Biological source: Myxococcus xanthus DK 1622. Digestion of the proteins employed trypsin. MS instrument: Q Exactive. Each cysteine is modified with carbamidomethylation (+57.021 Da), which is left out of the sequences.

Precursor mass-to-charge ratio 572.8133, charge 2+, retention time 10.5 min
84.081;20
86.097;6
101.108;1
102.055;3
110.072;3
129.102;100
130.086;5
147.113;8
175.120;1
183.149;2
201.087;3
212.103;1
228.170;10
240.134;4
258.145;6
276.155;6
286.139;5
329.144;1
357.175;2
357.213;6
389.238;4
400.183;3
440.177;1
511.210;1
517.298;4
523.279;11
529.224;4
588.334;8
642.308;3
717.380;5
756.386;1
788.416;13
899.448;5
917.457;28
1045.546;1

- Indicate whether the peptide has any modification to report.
  No.

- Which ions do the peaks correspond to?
  84.081: immonium K-NH3
86.097: immonium L/I
101.108: immonium K
102.055: immonium E
129.102: y1-H2O+
130.086: y1-NH3+
147.113: y1+
201.087: int(EA)
228.170: b2+
258.145: y2-H2O+
276.155: y2+
329.144: int(AEAG)
357.213: b3+
389.238: y3+
517.298: y5+
523.279: y10++
588.334: y6+
717.380: y7+
756.386: b8+
788.416: y8+
899.448: y9-H2O+
917.457: y9+
1045.546: y10+

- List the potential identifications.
  VKEAEAGAIEK [0.99]

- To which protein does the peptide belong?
  Inner membrane protein YqiK (MXAN_3571, Q1D6G2), residues 478 to 488.